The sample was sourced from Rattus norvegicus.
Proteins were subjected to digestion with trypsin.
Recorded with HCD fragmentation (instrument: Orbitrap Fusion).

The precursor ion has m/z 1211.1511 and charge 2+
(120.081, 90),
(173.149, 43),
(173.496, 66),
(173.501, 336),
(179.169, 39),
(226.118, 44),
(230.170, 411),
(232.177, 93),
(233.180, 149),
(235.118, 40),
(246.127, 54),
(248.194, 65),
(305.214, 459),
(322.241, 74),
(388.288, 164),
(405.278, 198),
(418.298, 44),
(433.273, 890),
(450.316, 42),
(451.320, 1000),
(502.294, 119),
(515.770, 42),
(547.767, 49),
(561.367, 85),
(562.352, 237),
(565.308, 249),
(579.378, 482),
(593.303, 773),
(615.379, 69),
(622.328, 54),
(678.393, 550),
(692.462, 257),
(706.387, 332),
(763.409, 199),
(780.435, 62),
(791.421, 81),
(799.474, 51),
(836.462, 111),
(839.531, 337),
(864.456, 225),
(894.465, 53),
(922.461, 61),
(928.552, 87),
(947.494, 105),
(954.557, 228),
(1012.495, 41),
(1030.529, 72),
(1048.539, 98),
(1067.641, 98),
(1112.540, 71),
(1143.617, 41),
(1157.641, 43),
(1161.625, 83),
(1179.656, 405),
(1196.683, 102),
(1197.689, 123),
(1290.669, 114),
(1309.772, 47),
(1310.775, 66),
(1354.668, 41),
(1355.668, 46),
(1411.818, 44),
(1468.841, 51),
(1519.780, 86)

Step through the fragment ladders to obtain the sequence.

A neutral mass of 2420.288 Da follows from the precursor at m/z 1211.1511 with charge 2+.

Stepping through the y ions from the C-terminus, beginning from water plus a proton (19.018):
y1 451.320: +432.302 = K(+304.21)
y2 579.378: +128.058 = Q
y3 692.462: +113.084 = L/I
y4 839.531: +147.069 = F
y5 954.557: +115.026 = D
y6 1067.641: +113.084 = L/I
y7 1196.683: +129.042 = E
y8 1309.772: +113.089 = L/I
Final y -> MH+: 1111.52 = a gap that this step does not resolve

b ions, from the N-terminus, starting at a proton (1.007):
b1 433.273: +432.266 = Q with the terminal +304.21
b2 593.303: +160.030 = C(+57.02)
b3 706.387: +113.084 = L/I
b4 763.409: +57.022 = G
b5 864.456: +101.047 = T
b7 1112.540: +248.084 = a gap that could be M(+15.99) + T
b9 1354.668: +242.128 = a gap that could be E + L/I

Putting the steps together: [+304.2071]-QC[+57.0215]LGT[gap 248.084]LELDFLQK[+304.2071]. This is not a full sequence. L stands for leucine or isoleucine, which have the same mass.

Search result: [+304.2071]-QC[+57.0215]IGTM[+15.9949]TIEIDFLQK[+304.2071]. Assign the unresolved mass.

Gap 248.084 -> M[+15.9949]T (248.083)
Calculated mass 2420.294 Da; observed 2420.288 Da.

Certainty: very high
Peaks accounted for: 120.08 = Imm-F; 305.21 = tag ion; 405.28 = a1; 433.27 = b1; 451.32 = y1; 561.37 = y2-H2O; 562.35 = y2-NH3; 565.31 = a2; 579.38 = y2; 593.30 = b2; 678.39 = a3; 692.46 = y3; 706.39 = b3; 763.41 = b4; 836.46 = a5; 839.53 = y4; 864.46 = b5; 947.49 = b6-CH4SO; 954.56 = y5; 1048.54 = b7-CH4SO; 1067.64 = y6; 1112.54 = b7; 1161.63 = b8-CH4SO; 1179.66 = y7-NH3; 1196.68 = y7; 1197.69 = y7 isotope; 1290.67 = b9-CH4SO; 1309.77 = y8; 1310.78 = y8 isotope; 1354.67 = b9; 1355.67 = b9 isotope